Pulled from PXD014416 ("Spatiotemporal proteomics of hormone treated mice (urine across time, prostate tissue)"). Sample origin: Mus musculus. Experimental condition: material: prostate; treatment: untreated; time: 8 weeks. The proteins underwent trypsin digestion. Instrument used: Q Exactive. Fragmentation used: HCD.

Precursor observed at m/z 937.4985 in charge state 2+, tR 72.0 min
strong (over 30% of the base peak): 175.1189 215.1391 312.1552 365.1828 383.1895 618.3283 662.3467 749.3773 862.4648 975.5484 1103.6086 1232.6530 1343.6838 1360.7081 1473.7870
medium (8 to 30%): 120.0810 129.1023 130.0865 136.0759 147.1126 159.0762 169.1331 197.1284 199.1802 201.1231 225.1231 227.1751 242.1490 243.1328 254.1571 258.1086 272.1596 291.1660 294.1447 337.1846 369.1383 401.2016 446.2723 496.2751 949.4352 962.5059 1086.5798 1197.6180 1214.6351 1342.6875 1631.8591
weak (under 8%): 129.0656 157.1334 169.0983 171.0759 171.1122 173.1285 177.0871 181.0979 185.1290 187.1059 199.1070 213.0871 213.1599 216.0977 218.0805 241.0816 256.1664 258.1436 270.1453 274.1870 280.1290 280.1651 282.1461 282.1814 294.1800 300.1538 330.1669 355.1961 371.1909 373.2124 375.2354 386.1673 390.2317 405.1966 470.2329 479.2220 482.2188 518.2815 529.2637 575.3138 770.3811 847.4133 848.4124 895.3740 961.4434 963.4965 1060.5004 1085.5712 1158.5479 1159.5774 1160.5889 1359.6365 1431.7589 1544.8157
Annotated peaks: y1+ (175.12) | y2+ (274.19) | y3+ (375.24) | y4+ (446.27) | y5+ (575.31) | y6+ (662.35) | y7+ (749.38) | y8+ (862.46) | y9+ (975.55) | y10+ (1103.61) | y11+ (1232.65) | y12+ (1360.71) | y13+ (1473.79) | y14+ (1544.82) | y15+ (1631.86) | b2+ (243.13) | b3+ (330.17) | b4+ (401.20) | y10-NH3+ (1086.58) | y11-H2O+ (1214.64) | y12-H2O+ (1342.69) | y12-NH3+ (1343.68) | b2-H2O+ (225.12) | b3-H2O+ (312.16) | b4-H2O+ (383.19) | b5-H2O+ (496.28) | a2+ (215.14) | internal-AL-CO (157.13) | internal-SA (159.08) | internal-IS-CO (173.13) | internal-AL (185.13) | internal-LL-CO (199.18) | internal-IS (201.12) | internal-LL (227.18) | internal-LQ (242.15) | internal-QE (258.11) | internal-ISA (272.16) | internal-LQE (371.19) | internal-QEQ (386.17)
Best hit: EISALQEQLLSSEATVR, 99%
Modified residues: none | Chemical formula: C79H136N22O30 | Mass error: +1.7 ppm | Bonds covered: 15 of 16 | Protein match: Vimentin-type intermediate filament-associated coiled-coil protein (Vmac, Q8BP01) | Protein's organism: Mus musculus | Precursor neutral mass: 1872.982 Da